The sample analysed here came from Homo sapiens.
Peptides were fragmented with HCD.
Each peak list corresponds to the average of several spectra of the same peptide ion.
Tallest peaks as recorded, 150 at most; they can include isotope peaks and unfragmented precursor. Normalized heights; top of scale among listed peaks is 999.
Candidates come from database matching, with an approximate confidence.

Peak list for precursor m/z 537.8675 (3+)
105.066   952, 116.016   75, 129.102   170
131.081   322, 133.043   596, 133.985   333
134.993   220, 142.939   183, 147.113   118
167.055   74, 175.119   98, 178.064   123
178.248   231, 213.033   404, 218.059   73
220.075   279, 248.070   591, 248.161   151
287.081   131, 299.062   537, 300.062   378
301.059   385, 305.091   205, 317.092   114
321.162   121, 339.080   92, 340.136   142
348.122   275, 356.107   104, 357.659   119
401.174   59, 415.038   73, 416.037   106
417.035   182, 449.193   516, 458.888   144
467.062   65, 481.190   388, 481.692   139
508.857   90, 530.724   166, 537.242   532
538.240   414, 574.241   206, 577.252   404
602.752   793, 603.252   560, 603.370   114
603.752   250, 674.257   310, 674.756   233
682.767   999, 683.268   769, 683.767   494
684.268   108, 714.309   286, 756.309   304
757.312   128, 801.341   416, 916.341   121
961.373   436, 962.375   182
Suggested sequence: SC(cam)C(cam)GSVC(cam)SHQGC(cam)GR - very high
Calculated monoisotopic mass: 1610.5807 Da
Explained intensity: 56%
Bond coverage: 11 of 13
Order taken from the database: G11-G13
Marked peaks:
175.119  y1
449.193  y4
577.252  y5
714.309  y6
357.659  y6^2
801.341  y7
401.174  y7^2
961.373  y8
481.190  y8^2
530.724  y9^2
574.241  y10^2
602.752  y11^2
682.767  y12^2
508.857  y13^3
248.070  b2
674.257  y12-NH3^2
220.075  a2
218.059  int(C(cam)G)
287.081  int(C(cam)GS-H2O)
305.091  int(C(cam)GS)
133.043  Imm-C(cam)
481.692  y8^2 13C
603.252  y11^2 13C
603.752  y11^2 13C2
674.756  y12-NH3^2 13C
683.268  y12^2 13C
683.767  y12^2 13C2
684.268  y12^2 13C3
962.375  y8 13C